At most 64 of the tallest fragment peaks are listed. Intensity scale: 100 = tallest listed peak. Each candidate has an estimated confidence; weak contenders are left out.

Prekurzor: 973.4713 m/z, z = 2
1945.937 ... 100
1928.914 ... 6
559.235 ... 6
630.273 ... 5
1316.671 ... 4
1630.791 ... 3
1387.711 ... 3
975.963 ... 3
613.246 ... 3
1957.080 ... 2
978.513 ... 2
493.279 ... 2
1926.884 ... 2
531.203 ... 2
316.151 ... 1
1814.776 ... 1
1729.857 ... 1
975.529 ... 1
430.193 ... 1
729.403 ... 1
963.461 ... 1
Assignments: 316.151 (b3), 430.193 (b4), 493.279 (y4), 559.235 (b5), 613.246 (b6-NH3), 630.273 (b6), 729.403 (y6), 1316.671 (y11), 1387.711 (y12), 1630.791 (y14), 1729.857 (y15), 1945.937 (prec)
Top candidate: TDVNEAPQFSQHVFQAK 90%
Modified residues: none
Calculated mass: 1944.9330 Da
Precursor error: -2.5 ppm
Protein match: Cadherin-17 (CDH17, Q12864)
Residues: 558-574
Peptide ends: one end was not made by the enzyme
Stretches of unproven order: T1-D2, P7-Q11, H12-V13, F14-K17

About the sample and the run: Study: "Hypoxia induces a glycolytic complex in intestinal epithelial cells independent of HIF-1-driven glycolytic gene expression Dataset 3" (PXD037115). The biological source of the sample is Homo sapiens. Sample conditions: strain: Caco-2; material: cells. The protease here was trypsin. Instrument: Q Exactive. Where isotope peaks gave a fragment's charge, it was converted to its singly charged m/z.